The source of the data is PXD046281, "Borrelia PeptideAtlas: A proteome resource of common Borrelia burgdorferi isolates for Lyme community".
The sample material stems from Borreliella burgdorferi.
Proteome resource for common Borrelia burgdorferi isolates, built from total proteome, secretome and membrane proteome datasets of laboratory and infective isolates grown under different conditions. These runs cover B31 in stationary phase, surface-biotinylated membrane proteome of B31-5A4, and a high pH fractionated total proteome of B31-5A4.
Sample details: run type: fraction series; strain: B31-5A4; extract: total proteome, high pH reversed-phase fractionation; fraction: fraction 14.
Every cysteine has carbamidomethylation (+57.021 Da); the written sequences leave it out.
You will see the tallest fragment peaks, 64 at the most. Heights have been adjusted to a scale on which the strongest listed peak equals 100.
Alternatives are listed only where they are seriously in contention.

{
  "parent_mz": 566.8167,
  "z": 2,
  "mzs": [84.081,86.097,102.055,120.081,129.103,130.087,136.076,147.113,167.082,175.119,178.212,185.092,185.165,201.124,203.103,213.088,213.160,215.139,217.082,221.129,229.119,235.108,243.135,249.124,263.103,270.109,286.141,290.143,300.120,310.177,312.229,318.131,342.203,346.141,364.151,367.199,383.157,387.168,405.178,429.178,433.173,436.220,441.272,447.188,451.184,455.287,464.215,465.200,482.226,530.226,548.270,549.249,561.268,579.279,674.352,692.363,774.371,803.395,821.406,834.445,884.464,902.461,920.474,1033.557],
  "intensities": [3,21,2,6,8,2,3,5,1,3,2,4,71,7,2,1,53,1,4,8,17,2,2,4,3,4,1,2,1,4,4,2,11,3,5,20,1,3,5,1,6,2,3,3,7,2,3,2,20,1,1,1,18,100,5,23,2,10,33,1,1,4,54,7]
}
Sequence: VLVELPN[+0.9840]GYK
Reliability: 99%
Explained intensity: 84%; Bond coverage: 9 of 9; Precursor neutral mass: 1131.619 Da; Order not fixed by the main ion series: none
Peak assignments: {"y5": 579.279, "a2": 185.165, "y8": 920.474, "b2": 213.160, "y7": 821.406, "y6": 692.363, "Imm-L/I": 86.097, "y3": 367.199, "y4": 482.226, "VE internal": 229.119, "LVE internal": 342.203, "y7-H2O": 803.395, "y1-H2O": 129.103, "VE-CO internal": 201.124, "y9": 1033.557, "PN[+0.9840]GY internal": 433.173, "y1": 147.113, "b3": 312.229, "PN[+0.9840]-CO internal": 185.092, "y2": 310.177, "PN[+0.9840]G internal": 270.109, "y8-H2O": 902.461, "b4": 441.272, "Imm-Y": 136.076, "Imm-K-NH3": 84.081, "y4-H2O": 464.215, "LVEL internal": 455.287, "EL internal": 243.135, "y4-NH3": 465.200, "y1-NH3": 130.087, "y5++": 290.143, "Imm-E": 102.055, "PN[+0.9840] internal": 213.088, "EL-CO internal": 215.139}